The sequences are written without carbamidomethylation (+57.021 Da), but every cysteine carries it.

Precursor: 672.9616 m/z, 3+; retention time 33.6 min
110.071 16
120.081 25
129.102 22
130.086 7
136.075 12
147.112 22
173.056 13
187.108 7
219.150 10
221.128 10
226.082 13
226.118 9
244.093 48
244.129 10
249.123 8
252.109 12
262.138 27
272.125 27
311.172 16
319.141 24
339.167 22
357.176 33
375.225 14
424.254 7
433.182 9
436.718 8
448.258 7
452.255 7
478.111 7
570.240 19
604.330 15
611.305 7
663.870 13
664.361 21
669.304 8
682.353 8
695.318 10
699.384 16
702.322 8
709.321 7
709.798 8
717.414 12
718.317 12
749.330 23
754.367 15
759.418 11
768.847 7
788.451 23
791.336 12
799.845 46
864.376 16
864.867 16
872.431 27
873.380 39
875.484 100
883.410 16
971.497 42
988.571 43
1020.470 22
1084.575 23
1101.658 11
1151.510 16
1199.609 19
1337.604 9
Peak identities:
ion	m/z
y2 +HY	319.141
y3 +N	433.182
y4 +H	570.240
y6 +AL	754.367
y7 +E	883.410
y8 +H	1020.470
y9 +M	1151.510
y11 +SV	1337.604
y11++	669.304
y12++ +C	749.330
y13++ +T	799.845
y14++ +F	873.380
b2 +GD	173.056
b3 +V	272.125
y13-NH3++	791.336
y14-H2O++	864.376
y14-NH3++	864.867
a3	244.129
Imm-H	110.071
Imm-F	120.081
Imm-Y	136.075
Proposed sequence: GDVFTCSVMHEALHNHY
Confidence: 99%
Molecular formula: C87H125N25O27S2 | Precursor mass error: +0.6 ppm | Matched intensity: 34% | Bond coverage: 12 of 16 | Precursor neutral mass: 2015.863 Da

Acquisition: Organism of origin: Homo sapiens. The protease used was trypsin. How were the spectra acquired? On Q Exactive Plus, using HCD.